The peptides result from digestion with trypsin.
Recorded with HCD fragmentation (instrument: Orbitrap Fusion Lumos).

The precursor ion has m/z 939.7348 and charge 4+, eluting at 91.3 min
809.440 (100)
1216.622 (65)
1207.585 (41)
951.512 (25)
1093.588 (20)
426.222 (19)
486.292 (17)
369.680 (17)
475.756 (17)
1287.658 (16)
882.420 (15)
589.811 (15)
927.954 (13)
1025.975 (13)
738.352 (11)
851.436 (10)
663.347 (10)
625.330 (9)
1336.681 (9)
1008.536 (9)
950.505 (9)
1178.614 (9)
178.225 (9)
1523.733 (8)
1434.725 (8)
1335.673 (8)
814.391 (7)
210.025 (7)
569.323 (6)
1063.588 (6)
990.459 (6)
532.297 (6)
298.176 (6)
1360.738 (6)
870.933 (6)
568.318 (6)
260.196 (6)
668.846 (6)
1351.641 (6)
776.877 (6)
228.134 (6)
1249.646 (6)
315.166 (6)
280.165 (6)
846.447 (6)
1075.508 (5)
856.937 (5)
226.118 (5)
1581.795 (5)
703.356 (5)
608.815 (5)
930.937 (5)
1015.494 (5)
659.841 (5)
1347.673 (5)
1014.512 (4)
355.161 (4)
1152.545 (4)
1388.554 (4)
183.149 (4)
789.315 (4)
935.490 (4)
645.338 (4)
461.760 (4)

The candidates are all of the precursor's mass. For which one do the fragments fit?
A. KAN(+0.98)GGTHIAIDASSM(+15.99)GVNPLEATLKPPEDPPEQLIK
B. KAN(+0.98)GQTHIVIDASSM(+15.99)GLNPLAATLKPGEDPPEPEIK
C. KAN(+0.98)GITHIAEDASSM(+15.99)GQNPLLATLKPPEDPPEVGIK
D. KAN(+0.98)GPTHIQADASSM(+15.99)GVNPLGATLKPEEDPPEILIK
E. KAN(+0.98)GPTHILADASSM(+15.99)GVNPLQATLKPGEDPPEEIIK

Result: B, KAN(+0.98)GQTHIVIDASSM(+15.99)GLNPLAATLKPGEDPPEPEIK. b and y ions matched: 6 for A, 27 for B, 2 for C, 4 for D and 2 for E.

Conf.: highly likely, 95%
Assignments:
809.440: y7
1207.585: y11
951.512: y18 2+
1093.588: y21 2+
426.222: b8 2+
486.292: y4
369.680: b7 2+
475.756: b9 2+
589.811: b11 2+
927.954: b18 2+
738.352: b7
851.436: b8
625.330: b12 2+
1336.681: b13
1008.536: y19 2+
950.505: b9
1178.614: b11
1335.673: y12
814.391: b16 2+
1063.588: b10
532.297: b10 2+
870.933: b17 2+
260.196: y2
668.846: b13 2+
776.877: b15-H2O 2+
228.134: internal-LN
1249.646: b12
315.166: b3
846.447: y16 2+
703.356: b14-H2O 2+
659.841: b13-H2O 2+
355.161: b4-NH3